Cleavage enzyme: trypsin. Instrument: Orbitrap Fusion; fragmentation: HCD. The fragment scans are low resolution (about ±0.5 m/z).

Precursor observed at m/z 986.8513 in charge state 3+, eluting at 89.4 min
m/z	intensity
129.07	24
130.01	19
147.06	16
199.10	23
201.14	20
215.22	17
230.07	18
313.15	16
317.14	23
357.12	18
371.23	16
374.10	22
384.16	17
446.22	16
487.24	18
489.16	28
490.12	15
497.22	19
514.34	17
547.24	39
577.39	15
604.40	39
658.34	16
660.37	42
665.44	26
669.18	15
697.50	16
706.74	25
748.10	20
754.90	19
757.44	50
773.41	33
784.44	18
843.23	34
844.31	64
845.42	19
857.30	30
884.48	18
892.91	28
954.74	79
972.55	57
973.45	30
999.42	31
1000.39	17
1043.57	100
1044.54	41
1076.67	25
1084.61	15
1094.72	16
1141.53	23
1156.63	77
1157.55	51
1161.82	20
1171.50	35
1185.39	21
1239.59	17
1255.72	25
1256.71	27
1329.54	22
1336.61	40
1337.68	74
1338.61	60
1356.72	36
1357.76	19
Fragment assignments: 129.07 -> y1-H2O, 147.06 -> y1, 201.14 -> a2, 317.14 -> y3, 446.22 -> y4, 547.24 -> y5, 660.37 -> y6, 665.44 -> b14^2, 706.74 -> b15-H2O^2, 757.44 -> b16-H2O^2, 773.41 -> y7, 844.31 -> y8, 845.42 -> y8 isotope, 857.30 -> b8, 892.91 -> b19-H2O^2, 972.55 -> y9, 973.45 -> y9 isotope, 999.42 -> b10, 1000.39 -> b10 isotope, 1043.57 -> y10, 1044.54 -> y10 isotope, 1084.61 -> b23-H2O^2, 1141.53 -> b24-NH3^2 or b24-H2O^2, 1156.63 -> y11, 1157.55 -> y11 isotope, 1171.50 -> b12, 1255.72 -> y12, 1329.54 -> b14, 1356.72 -> y13, 1357.76 -> y13 isotope
Interpretation: EVASK[Acetyl]ANDAAGDGTTTATVLAQAIITEGLK
Assignment confidence: 80%
Precursor neutral mass: 2957.532 Da